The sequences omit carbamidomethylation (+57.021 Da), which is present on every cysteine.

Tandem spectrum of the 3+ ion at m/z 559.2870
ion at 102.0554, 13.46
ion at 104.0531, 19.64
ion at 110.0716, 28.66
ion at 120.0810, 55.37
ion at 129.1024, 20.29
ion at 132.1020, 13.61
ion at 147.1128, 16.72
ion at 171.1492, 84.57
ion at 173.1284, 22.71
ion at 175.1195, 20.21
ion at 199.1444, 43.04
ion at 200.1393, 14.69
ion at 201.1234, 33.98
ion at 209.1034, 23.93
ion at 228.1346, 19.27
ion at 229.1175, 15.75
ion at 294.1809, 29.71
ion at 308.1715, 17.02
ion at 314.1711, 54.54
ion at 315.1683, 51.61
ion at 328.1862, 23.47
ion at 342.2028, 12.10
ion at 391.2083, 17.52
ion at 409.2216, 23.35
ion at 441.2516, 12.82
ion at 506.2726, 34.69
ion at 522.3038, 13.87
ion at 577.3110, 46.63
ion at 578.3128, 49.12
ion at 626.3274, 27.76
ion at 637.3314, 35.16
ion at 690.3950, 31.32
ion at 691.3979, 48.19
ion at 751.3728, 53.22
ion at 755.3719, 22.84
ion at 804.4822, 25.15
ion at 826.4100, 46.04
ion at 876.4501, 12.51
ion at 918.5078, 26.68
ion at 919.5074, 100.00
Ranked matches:
1) HAVTIDNVAEANFFK | secure, 99%
Modifications: none
Elemental formula: C76H114N20O23
Precursor error: +1.5 ppm
Intensity explained: 36%
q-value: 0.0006
Source protein: Nascent polypeptide-associated complex subunit beta-1 (EGD1, Q02642)
Protein's organism: Saccharomyces cerevisiae
Termini: one end was not made by the enzyme
Marked peaks: 147.11 -> y1; 294.18 -> y2; 441.25 -> y3; 626.33 -> y5; 755.37 -> y6; 826.41 -> y7; 209.10 -> b2; 308.17 -> b3; 409.22 -> b4; 522.30 -> b5; 637.33 -> b6; 751.37 -> b7; 129.10 -> y1-H2O; 391.21 -> b4-H2O; 102.06 -> imm E; 110.07 -> imm H; 120.08 -> imm F

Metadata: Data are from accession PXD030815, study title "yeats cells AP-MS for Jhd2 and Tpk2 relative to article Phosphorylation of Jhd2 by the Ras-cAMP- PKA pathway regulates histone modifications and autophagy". The material is from Saccharomyces cerevisiae. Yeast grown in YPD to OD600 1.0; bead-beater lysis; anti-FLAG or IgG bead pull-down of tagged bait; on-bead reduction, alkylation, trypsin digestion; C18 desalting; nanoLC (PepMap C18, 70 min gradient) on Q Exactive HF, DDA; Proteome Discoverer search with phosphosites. For digestion, trypsin was used. Instrument: Q Exactive HF, HCD.